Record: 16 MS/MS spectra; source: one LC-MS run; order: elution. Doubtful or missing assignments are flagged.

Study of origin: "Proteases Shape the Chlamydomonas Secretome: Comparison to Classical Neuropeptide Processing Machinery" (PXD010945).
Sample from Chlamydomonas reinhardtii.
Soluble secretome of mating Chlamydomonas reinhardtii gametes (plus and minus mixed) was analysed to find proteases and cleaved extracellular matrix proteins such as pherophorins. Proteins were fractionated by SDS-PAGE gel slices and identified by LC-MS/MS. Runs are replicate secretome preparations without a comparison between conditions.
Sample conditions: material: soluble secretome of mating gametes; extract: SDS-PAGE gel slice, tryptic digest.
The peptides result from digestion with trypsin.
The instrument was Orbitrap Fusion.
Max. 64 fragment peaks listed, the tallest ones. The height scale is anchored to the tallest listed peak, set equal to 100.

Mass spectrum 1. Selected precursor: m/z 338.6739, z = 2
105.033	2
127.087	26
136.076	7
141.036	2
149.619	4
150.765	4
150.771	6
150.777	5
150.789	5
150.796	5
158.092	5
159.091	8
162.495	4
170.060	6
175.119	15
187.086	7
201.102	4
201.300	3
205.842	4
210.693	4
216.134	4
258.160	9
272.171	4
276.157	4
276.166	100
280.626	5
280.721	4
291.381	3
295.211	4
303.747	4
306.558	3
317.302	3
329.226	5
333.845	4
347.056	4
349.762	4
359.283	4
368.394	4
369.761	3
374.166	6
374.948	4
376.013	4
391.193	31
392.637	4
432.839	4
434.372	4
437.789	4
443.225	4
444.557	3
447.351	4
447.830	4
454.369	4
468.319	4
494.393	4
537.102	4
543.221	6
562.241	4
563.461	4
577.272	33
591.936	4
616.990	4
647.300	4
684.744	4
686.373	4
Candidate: unidentified

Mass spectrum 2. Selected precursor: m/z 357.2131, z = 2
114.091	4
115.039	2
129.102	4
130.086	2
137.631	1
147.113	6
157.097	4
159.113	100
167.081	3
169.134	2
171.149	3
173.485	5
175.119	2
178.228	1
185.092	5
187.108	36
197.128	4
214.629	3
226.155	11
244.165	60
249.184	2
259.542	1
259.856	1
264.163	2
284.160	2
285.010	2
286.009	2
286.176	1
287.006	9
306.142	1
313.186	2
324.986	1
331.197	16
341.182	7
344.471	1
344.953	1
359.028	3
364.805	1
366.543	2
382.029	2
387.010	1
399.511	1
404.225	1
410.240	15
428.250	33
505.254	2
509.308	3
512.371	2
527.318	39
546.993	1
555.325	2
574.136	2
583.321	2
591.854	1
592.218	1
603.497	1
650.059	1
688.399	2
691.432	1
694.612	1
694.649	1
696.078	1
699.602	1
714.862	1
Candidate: unknown

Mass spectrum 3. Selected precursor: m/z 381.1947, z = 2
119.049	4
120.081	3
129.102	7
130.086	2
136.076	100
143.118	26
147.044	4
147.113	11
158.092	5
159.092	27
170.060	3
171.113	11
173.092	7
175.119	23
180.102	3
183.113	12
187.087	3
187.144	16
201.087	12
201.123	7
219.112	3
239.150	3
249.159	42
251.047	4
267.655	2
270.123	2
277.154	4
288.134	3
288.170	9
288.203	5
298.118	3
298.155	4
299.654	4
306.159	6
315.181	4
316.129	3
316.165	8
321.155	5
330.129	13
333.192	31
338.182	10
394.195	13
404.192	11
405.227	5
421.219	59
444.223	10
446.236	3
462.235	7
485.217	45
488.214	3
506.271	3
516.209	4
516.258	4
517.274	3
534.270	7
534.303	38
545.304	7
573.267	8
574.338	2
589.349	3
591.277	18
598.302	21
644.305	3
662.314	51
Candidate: no peptide assigned

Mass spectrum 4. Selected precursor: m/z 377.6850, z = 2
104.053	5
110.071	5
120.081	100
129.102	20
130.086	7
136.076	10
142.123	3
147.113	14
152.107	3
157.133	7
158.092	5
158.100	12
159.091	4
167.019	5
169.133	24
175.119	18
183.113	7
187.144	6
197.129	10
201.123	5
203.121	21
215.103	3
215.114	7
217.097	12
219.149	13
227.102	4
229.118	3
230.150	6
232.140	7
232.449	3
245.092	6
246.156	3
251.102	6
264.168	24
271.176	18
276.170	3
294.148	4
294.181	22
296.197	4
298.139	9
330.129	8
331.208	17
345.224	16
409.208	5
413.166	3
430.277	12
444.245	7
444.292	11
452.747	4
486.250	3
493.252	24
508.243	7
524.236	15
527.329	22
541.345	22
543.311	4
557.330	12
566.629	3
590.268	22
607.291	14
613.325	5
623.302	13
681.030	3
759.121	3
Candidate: FNGGFGR, favoured, 70%
Annotated peaks:
175.12: y1
232.14: y2
493.25: y5
607.29: y6
158.09: y1-NH3
215.11: y2-NH3
590.27: y6-NH3
245.09: b2-NH3
120.08: imm F

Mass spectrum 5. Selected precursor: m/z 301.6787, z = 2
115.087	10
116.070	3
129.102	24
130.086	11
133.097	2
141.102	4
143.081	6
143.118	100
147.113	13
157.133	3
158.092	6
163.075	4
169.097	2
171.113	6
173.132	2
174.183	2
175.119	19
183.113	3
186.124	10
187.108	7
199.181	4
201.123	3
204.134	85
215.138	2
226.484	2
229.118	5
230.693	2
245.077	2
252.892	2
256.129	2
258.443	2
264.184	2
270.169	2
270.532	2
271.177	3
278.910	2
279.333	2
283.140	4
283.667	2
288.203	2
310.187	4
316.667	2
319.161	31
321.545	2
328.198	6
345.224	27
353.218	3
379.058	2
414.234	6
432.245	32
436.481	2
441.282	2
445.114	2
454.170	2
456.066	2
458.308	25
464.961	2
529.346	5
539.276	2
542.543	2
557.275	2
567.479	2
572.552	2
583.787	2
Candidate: unassigned

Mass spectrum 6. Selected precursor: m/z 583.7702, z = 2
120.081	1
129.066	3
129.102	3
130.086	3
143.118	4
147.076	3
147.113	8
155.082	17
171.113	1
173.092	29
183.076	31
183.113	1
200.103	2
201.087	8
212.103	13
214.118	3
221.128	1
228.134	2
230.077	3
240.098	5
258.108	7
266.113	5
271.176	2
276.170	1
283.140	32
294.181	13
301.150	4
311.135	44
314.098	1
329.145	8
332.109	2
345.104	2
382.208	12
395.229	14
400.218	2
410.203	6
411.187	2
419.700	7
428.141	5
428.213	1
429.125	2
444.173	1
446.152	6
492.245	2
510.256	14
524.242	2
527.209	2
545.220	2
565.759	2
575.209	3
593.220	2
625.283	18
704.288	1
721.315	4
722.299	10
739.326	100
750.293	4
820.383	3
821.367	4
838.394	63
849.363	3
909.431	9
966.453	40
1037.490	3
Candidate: no confident match

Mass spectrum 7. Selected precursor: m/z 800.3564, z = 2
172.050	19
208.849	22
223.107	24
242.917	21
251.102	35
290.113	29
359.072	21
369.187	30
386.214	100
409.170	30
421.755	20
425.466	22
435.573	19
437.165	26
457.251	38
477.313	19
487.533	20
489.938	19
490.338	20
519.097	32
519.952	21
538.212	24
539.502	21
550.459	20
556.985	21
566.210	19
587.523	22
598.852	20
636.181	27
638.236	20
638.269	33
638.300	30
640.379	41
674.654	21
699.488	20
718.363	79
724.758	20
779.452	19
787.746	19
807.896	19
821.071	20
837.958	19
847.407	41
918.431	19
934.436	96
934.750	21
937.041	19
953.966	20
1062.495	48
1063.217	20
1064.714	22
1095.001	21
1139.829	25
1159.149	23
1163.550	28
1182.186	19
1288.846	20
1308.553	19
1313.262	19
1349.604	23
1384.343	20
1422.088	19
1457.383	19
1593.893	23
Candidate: unassigned

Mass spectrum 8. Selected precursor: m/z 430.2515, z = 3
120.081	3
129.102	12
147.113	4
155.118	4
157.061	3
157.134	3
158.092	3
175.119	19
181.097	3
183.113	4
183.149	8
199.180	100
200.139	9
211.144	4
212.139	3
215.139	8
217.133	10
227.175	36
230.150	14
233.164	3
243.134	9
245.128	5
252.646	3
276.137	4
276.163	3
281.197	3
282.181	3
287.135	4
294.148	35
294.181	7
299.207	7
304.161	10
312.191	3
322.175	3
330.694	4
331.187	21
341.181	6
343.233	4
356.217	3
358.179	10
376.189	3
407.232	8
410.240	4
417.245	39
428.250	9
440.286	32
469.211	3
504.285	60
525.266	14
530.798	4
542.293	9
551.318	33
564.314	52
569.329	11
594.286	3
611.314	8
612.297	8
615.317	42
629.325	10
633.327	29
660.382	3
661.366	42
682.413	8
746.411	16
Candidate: no reliable match

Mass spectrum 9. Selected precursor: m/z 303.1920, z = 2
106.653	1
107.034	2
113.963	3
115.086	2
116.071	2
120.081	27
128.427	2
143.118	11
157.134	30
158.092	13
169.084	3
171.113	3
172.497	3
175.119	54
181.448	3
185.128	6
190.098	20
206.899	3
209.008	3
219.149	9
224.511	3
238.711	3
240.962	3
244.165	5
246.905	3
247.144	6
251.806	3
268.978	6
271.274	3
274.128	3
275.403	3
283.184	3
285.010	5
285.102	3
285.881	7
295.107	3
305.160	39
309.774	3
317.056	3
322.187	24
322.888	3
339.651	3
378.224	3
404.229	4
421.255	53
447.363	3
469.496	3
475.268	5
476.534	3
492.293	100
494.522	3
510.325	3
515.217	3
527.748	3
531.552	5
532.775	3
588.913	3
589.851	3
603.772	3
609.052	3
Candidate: no reliable match

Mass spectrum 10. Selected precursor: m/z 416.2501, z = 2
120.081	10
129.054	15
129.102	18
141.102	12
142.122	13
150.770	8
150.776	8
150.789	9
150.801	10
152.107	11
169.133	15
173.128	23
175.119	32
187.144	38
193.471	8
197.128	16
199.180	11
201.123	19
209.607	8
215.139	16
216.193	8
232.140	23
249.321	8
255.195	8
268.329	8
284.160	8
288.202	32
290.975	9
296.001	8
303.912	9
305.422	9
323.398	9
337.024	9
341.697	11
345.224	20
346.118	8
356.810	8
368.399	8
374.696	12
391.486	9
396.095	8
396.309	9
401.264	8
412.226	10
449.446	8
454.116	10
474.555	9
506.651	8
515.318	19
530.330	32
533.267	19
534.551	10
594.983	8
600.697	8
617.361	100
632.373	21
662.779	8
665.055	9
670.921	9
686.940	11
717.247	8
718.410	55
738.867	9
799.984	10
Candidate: LTSLELR, favoured, 80%
Annotated peaks:
175.12: y1
288.20: y2
530.33: y4
617.36: y5
718.41: y6
215.14: b2
197.13: b2-H2O
284.16: b3-H2O
187.14: a2

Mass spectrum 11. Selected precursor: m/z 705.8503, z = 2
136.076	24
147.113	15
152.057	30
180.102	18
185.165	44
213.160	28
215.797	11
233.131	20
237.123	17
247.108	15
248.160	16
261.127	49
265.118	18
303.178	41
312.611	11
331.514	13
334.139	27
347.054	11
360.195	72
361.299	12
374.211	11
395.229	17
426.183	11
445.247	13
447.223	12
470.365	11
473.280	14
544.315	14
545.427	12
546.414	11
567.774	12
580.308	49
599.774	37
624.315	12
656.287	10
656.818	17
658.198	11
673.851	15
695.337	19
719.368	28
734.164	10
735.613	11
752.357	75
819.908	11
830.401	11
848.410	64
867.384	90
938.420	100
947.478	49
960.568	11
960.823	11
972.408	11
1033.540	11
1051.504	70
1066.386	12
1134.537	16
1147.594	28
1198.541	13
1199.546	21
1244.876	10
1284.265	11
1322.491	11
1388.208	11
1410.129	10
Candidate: unassigned

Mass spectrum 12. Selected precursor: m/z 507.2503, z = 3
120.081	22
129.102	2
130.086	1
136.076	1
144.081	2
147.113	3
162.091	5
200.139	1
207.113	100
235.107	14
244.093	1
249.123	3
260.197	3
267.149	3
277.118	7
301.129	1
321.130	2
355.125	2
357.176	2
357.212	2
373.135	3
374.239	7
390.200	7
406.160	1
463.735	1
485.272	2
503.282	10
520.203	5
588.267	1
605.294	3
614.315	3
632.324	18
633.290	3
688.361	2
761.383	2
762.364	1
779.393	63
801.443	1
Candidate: not identified

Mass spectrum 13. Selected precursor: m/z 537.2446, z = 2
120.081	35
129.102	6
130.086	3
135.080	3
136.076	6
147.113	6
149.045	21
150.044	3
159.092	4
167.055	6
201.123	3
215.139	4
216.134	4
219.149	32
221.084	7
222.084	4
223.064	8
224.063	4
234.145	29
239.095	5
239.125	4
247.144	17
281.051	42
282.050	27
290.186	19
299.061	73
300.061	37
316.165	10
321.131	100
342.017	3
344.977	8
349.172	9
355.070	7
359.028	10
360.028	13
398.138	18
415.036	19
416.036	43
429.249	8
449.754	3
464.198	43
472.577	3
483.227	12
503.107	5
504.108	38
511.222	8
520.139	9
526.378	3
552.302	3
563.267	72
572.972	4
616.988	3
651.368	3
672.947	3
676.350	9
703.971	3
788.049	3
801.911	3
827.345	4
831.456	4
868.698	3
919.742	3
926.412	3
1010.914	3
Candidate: unassigned

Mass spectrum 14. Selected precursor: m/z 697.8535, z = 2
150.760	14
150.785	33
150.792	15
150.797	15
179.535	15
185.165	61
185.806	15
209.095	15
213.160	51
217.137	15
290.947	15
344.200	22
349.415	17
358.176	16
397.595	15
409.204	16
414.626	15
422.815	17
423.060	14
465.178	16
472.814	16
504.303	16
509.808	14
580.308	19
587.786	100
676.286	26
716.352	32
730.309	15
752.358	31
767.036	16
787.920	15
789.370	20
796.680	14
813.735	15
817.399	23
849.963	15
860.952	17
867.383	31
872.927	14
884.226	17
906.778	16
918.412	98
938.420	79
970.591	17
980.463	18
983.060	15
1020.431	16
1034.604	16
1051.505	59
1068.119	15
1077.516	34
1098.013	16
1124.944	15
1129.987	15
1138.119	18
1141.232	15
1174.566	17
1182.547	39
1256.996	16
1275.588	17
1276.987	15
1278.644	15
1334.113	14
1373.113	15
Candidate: unassigned

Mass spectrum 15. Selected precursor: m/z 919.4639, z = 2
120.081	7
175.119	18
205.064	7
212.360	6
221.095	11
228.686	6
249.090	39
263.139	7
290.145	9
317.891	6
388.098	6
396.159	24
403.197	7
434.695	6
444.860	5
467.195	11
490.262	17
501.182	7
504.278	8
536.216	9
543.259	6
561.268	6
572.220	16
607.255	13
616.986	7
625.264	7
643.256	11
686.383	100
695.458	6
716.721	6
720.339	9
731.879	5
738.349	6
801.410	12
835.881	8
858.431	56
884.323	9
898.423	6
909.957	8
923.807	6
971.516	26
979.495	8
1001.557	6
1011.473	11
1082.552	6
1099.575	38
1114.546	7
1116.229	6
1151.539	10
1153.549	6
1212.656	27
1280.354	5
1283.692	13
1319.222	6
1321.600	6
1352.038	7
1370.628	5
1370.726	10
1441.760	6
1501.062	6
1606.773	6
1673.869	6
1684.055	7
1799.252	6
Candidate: unknown

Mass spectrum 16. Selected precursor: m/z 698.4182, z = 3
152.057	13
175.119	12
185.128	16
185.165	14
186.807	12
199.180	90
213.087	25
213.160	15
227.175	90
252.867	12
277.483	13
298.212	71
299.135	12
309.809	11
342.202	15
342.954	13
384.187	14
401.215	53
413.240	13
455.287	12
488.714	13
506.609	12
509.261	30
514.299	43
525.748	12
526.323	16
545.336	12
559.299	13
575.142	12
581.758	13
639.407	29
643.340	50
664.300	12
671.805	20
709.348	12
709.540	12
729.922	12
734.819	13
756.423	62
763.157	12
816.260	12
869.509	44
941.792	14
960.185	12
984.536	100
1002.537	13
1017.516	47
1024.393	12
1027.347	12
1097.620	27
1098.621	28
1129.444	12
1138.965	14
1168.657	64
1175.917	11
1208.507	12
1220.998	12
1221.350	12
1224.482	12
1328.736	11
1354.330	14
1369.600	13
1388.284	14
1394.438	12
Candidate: no confident match
A peptide near this m/z would explain some peaks: LLALDIIELPER (2+, m/z 697.92): y1 175.12, b2 227.18, b3 298.21, y3 401.22, y4 514.30, b5 526.32, b6 639.41, y5 643.34, y6 756.42, y7 869.51, y8 984.54, y9 1097.62, y10 1168.66